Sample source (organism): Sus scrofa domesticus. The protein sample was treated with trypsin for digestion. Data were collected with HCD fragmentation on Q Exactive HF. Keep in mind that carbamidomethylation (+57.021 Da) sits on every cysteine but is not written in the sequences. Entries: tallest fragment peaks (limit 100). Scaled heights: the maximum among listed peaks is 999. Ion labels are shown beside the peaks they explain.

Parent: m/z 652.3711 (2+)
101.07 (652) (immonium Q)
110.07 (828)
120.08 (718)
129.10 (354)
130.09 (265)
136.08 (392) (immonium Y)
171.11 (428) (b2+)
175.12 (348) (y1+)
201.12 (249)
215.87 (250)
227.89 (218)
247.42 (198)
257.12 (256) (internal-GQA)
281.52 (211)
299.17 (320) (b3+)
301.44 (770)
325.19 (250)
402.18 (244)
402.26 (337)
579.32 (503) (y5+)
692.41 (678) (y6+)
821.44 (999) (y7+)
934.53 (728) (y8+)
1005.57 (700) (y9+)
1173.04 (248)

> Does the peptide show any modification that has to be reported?
No, nothing to report.

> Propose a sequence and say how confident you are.
LGQALELAYGLR (0.99)

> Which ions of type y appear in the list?
y1, y5, y6, y7, y8 and y9.

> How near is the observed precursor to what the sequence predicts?
With a calculated m/z of 652.3721, the error comes to -1.5 ppm.